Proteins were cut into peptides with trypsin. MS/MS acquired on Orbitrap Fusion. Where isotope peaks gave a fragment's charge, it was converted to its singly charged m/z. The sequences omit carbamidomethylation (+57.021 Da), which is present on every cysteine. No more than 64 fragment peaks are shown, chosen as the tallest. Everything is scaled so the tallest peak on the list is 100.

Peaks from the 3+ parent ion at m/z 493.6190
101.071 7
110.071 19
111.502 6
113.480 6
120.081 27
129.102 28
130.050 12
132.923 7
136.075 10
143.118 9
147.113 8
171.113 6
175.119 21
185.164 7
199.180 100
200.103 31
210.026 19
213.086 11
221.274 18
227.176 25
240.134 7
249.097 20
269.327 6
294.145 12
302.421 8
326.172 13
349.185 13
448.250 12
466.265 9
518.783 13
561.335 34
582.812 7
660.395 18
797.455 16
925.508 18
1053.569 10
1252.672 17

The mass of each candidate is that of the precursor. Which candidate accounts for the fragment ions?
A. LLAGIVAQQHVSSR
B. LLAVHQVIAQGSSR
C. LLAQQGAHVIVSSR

Candidate C, LLAQQGAHVIVSSR. The matched b and y ions number 5 for A, 4 for B and 10 for C.

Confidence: 0.99
Peak labels:
199.180: a2
561.335: y5
200.103: int AQ
227.176: b2
175.119: y1
110.071: imm H
660.395: y6
925.508: y9
1252.672: y12
797.455: y7
349.185: y3
518.783: y10-NH3 2+
448.250: y4
1053.569: y10
101.071: imm Q
582.812: y11-NH3 2+